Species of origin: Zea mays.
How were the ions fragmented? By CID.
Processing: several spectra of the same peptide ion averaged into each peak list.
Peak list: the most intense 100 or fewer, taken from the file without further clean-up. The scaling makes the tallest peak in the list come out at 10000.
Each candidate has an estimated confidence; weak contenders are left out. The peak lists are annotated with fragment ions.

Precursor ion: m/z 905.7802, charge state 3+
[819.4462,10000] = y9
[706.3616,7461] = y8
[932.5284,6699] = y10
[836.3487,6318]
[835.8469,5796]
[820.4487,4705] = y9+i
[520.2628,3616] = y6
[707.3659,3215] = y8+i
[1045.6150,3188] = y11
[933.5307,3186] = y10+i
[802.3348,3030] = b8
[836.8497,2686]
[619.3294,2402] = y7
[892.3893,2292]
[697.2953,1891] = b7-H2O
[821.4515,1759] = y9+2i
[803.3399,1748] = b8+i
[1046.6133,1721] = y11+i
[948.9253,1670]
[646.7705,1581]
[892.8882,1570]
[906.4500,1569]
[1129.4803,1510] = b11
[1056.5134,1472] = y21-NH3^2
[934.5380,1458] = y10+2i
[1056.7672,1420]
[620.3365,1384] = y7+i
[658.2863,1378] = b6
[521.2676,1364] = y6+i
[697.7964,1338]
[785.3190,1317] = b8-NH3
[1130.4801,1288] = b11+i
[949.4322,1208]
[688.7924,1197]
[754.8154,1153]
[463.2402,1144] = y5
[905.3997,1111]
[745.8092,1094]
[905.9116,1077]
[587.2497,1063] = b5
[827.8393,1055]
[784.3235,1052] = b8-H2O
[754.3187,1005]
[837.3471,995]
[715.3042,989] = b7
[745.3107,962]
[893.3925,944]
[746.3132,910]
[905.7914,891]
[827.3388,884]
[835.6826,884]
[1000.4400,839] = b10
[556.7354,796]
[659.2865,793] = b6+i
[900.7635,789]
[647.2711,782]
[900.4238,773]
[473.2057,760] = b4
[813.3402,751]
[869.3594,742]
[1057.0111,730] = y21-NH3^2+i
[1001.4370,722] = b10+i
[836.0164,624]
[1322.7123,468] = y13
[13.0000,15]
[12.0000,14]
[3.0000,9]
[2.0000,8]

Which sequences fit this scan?
NPNFNAGSPTEYTNYLIISVGTGSAK
Confidence: secure

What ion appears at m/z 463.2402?
Peak at m/z 463.2402, assigned y5: the last 5 residues (TGSAK), charge 1+.

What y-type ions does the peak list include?
y5, y6, y7, y8, y9, y10, y11 and y13.

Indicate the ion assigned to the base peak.
The annotation at m/z 819.4462 is y9, which stands for the last 9 residues (ISVGTGSAK), charge 1+.

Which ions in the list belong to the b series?
b4, b5, b6, b7, b8, b10 and b11.